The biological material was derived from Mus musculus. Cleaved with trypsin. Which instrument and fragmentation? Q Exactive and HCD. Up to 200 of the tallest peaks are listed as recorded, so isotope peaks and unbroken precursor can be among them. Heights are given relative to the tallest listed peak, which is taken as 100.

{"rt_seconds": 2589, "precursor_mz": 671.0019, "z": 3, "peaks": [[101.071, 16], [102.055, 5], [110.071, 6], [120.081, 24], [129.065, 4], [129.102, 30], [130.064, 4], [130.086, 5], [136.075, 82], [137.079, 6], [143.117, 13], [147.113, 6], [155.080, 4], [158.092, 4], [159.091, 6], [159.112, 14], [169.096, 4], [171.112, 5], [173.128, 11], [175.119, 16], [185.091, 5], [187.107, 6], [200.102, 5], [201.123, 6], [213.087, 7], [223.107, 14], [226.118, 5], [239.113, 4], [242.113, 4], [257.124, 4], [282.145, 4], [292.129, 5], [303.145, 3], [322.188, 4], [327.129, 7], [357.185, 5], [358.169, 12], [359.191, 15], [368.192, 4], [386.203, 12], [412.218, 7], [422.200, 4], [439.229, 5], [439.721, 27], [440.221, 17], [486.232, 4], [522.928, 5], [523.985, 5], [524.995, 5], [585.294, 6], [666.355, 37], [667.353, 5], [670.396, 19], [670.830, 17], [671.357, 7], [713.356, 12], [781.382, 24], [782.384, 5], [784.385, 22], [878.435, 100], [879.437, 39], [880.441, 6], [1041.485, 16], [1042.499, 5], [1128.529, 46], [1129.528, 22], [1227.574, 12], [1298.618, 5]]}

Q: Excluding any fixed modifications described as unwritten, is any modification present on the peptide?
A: Negative.

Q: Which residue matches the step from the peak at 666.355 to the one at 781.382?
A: Taking the difference yields 115.027, in agreement with aspartate (D), residue mass 115.027.

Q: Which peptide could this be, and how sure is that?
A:
#1 VSGAAAQQAVSYPDNLTYR	0.99

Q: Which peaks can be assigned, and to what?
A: 101.071: imm(Q), 129.065: int. GA, 136.075: imm(Y), 137.079: imm(Y) isotope, 143.117: int. AV-28, 158.092: y1-17, 159.112: a2, 169.096: b2-18, 171.112: int. AV, 175.119: y1, 185.091: int. PD-28, 187.107: b2, 200.102: int. AQ, 213.087: int. PD, 226.118: b3-18, 257.124: int. QQ, 327.129: int. PDN, 368.192: b5-18, 386.203: b5, 422.200: y3-17, 439.229: y3, 439.721: y7^2+, 440.221: y7^2+ isotope, 585.294: b7, 666.355: y5, 667.353: y5 isotope, 713.356: b8, 781.382: y6, 782.384: y6 isotope, 784.385: b9, 878.435: y7, 879.437: y7 isotope, 880.441: y7 2nd isotope, 1128.529: y9, 1129.528: y9 isotope

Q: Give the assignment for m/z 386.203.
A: Peak at m/z 386.203, assigned b5: the first 5 residues (VSGAA), charge 1+.